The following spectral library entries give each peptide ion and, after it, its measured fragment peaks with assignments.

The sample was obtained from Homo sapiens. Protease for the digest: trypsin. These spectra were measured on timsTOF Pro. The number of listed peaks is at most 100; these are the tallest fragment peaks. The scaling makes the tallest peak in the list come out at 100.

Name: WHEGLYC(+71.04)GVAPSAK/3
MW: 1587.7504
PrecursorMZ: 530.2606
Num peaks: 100
199.078 5
201.126 11 y2-NH3
240.559 7
243.137 9
288.118 5
296.608 6
305.187 5 y3
314.630 5
319.155 5
324.146 13 b2
331.145 7 int. C(+71.04)GV
359.169 10
371.196 5
386.084 13
387.168 8
387.864 5
390.197 9
399.231 6
402.237 100 y4
402.708 7
405.182 5
409.224 8
414.083 29
416.080 6
433.218 5
438.230 8
444.242 8
444.288 12
446.259 14
452.115 6
465.235 5
466.259 5
472.199 6
473.083 10
473.272 29 y5
475.170 5
475.241 7
484.206 15
493.189 13
508.144 6
510.209 16 b4
517.333 16
523.275 5
523.290 5
533.296 29
541.299 87
543.127 13
567.195 6
572.342 25 y6
573.385 5
578.280 9
595.299 32 a5
596.313 8
605.272 6
606.267 10
607.796 5
620.350 7
623.295 77 b5
628.252 7
628.269 7
629.364 80 y7
630.359 27
635.199 5
636.216 5
636.248 6
646.378 15
652.329 17
657.298 5
658.374 8
664.321 5
683.376 22
686.341 5
717.331 5
733.416 10
738.433 6
741.338 12
742.368 7
749.329 6
752.325 5
755.269 5
758.363 17 a6
761.404 12
763.416 6
768.349 10 b6-H2O
782.397 7
783.307 5
784.263 5
786.357 55 b6
789.427 6
803.405 35 y8
805.405 5
816.428 35
818.423 85
831.354 17
870.458 5
929.450 10
945.466 11
947.468 39
948.486 6
1017.422 11 b8
Match probability: 99%

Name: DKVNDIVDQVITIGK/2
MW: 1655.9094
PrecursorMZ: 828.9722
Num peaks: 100
226.123 9 b2-H2O
244.136 17
284.161 11
297.196 11
312.162 9
326.174 9 b3-NH3
343.198 26 b3
344.164 9
348.166 12
349.172 13
375.209 9
399.167 11
402.270 14
410.314 10
411.236 17
413.236 9
414.250 8
418.266 69 y4
443.236 8
456.252 15
457.244 33 b4
460.257 14
460.271 11
497.304 8
498.219 10
501.283 8
514.211 13
517.246 8
526.258 16
528.243 8
531.353 39 y5
538.272 10
549.257 9
550.311 8
552.293 10
554.301 14
560.339 9
571.313 12
572.267 61 b5
573.282 15
588.803 9
609.300 9
616.320 8
620.335 14 b11^2+
621.321 10
621.376 8
621.839 8
631.418 10
639.340 8
654.356 15
657.361 13 a6
658.831 11
662.346 10 b12-NH3^2+
662.853 24
667.335 18 b6-H2O
668.302 10
670.851 17 b12^2+
671.320 9
671.369 8
685.356 30 b6
686.355 39
697.365 9
706.849 8
707.396 19 y13^2+
758.475 25 y7
784.419 23 b7
807.465 8
807.925 11
819.970 8 precursor-H2O^2+
820.442 27 precursor-NH3^2+
820.463 17
830.929 14
858.515 9
862.409 10
867.455 9
873.510 58 y8
882.422 9 b8-NH3
883.452 13
899.437 21 b8
947.523 10
972.570 100 y9
990.150 11
998.463 8
1000.500 8
1007.503 10
1085.665 11 y10
1086.644 16
1108.562 11 b10-H2O
1126.551 10
1127.554 16
1127.577 13
1128.564 20
1189.682 10
1201.708 10
1239.662 24 b11
1240.645 12
1315.734 30
1322.676 17 b12-H2O
1324.691 13
1413.786 13 y13
Match probability: 99%